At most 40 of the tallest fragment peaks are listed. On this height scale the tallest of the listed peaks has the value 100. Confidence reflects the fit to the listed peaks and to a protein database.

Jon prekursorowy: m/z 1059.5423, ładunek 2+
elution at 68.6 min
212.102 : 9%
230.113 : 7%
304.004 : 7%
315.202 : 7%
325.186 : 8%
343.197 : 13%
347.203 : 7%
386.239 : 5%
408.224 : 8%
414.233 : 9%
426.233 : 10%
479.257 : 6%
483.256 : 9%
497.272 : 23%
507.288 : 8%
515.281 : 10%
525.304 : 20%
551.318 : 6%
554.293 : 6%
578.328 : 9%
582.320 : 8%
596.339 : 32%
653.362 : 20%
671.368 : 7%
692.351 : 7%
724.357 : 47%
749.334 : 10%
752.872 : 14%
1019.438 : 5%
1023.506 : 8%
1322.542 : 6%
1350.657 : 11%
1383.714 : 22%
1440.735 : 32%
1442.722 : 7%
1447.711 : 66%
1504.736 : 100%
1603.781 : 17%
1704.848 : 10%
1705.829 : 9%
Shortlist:
1. ASALATVGPPTELM(ox)TSEVTAR (confidence 0.90)
Modifications: oxidation on M14
Molecular formula: C89H152N24O33S
Calculated mass: 2117.0674 Da
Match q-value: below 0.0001
Protein match: Collagen alpha-1(XIV) chain (COL14A1, E1BA17)
Position in protein: 355-375
Organism: Bos taurus
Neutral mass: 2117.070 Da
Fragment annotation: 347.203: y3 | 1023.506: y9 | 1350.657: y12 | 1447.711: y13 | 724.357: y13(2+) | 1504.736: y14 | 752.872: y14(2+) | 1603.781: y15 | 1704.848: y16 | 230.113: b3 | 343.197: b4 | 414.233: b5 | 515.281: b6 | 671.368: b8 | 1383.714: y13-CH4SO | 1440.735: y14-CH4SO | 212.102: b3-H2O | 325.186: b4-H2O | 497.272: b6-H2O | 596.339: b7-H2O | 653.362: b8-H2O | 315.202: a4 | 386.239: a5

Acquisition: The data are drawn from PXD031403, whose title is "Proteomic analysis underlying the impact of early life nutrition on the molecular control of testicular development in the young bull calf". Origin (species): Bos taurus. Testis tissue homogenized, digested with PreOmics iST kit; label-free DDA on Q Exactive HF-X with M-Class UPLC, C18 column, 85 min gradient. Conditions of this sample: material: testes parenchyma. Digestion of the proteins employed trypsin. The experiment used HCD for fragmentation.